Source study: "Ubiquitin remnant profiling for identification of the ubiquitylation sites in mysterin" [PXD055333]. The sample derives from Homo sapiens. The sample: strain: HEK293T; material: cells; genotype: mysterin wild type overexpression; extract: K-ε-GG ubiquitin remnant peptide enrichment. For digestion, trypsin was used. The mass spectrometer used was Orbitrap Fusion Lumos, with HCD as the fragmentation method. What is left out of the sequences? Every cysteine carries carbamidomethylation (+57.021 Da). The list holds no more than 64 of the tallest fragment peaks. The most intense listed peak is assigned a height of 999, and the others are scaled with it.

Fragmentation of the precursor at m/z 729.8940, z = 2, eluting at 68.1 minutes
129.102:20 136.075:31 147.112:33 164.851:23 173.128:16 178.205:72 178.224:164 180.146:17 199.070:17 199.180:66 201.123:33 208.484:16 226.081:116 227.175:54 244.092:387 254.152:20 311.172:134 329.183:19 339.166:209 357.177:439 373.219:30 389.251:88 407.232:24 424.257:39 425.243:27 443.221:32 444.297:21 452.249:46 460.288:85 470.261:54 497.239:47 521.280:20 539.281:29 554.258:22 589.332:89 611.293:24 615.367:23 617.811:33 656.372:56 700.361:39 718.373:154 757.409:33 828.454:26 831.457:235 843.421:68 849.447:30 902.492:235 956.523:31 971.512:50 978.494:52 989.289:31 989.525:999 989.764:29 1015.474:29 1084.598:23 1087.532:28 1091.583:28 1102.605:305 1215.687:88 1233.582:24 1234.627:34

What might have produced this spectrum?
ENLISALEEAK[GG]K [0.99]

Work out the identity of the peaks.
989.525 [y8], 357.177 [b3], 244.092 [b2], 1102.605 [y9], 902.492 [y7], 831.457 [y6], 339.166 [b3-H2O], 718.373 [y5], 226.081 [b2-H2O], 589.332 [y4], 389.251 [y2], 1215.687 [y10], 460.288 [y3], 199.180 [int. LI-CO], 656.372 [y11-H2O^2], 470.261 [b4], 227.175 [int. LI], 971.512 [y8-H2O], 452.249 [b4-H2O], 700.361 [y5-H2O], 201.123 [int. IS], 147.112 [y1], 539.281 [b5-H2O], 1084.598 [y9-H2O], 129.102 [y1-H2O], 329.183 [a3], 173.128 [int. IS-CO]

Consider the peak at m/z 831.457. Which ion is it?
That peak, m/z 831.457, is y6: the last 6 residues (LEEAKK), charge 1+.

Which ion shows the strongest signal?
At m/z 989.525: y8, corresponding to the last 8 residues (SALEEAKK), charge 1+.

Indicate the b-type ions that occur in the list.
b2, b3 and b4.

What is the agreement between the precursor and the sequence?
The computed m/z is 729.8936; the error is therefore +0.6 ppm.